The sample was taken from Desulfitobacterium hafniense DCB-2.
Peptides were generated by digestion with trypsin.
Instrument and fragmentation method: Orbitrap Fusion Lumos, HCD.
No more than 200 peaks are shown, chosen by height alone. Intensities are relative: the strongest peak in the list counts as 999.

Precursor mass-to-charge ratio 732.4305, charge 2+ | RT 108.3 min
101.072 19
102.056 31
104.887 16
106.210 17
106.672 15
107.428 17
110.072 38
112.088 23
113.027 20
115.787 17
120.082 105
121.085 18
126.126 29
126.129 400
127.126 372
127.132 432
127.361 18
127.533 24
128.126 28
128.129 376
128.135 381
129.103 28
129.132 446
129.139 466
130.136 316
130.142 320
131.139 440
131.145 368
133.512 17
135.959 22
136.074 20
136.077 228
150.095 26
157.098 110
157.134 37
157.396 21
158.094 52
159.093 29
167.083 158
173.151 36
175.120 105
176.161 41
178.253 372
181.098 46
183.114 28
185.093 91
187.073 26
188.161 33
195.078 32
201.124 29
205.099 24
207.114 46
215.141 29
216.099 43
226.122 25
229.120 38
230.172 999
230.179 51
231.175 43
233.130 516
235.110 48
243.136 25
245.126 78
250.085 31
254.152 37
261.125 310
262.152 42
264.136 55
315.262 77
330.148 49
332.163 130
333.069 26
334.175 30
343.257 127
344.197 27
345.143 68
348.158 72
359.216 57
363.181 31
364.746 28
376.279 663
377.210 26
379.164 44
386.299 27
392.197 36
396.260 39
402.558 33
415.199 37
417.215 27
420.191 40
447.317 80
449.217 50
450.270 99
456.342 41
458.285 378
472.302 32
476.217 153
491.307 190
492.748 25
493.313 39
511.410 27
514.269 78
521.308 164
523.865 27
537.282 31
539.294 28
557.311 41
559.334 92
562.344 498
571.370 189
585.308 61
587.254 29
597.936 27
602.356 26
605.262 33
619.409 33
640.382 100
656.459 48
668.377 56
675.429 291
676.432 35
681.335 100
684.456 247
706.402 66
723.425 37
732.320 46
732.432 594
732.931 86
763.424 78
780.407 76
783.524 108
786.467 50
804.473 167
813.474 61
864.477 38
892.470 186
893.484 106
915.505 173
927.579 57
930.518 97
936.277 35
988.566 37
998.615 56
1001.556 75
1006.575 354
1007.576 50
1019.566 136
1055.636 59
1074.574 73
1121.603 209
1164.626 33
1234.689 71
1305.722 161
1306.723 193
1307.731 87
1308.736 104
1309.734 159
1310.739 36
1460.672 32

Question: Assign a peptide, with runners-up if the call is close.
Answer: (tmt)-IDLLVSGAGFSR - confident

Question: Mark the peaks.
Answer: 175.120: y1 | 262.152: y2 | 537.282: y5 | 681.335: y7 | 780.407: y8 | 893.484: y9 | 1006.575: y10 | 1121.603: y11 | 343.257: b1 | 458.285: b2 | 571.370: b3 | 684.456: b4 | 783.524: b5 | 927.579: b7 | 998.615: b8 | 1055.636: b9 | 158.094: y1-NH3 | 245.126: y2-NH3 | 392.197: y3-NH3 | 449.217: y4-NH3 | 332.163: y7-H2O^2 | 988.566: y10-H2O | 315.262: a1 | 656.459: a4 | 723.425: precursor-H2O^2 | 732.432: precursor^2 | 216.099: internal SGA | 112.088: imm R-NH3 | 120.082: imm F | 230.172: whole tag | 126.126: reporter ion | 126.129: reporter ion | 127.126: reporter ion | 127.132: reporter ion | 128.126: reporter ion | 128.129: reporter ion | 128.135: reporter ion | 129.132: reporter ion | 129.139: reporter ion | 130.136: reporter ion | 130.142: reporter ion | 131.139: reporter ion | 131.145: reporter ion | 121.085: imm F 13C | 231.175: whole tag 13C | 732.931: precursor^2 13C | 1007.576: y10 13C

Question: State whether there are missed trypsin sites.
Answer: There are none.

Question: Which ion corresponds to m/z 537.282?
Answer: Peak at m/z 537.282, assigned y5: the last 5 residues (AGFSR), charge 1+.

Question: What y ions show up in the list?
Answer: y1, y2, y5, y7, y8, y9, y10 and y11.

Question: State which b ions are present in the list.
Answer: b1, b2, b3, b4, b5, b7, b8 and b9.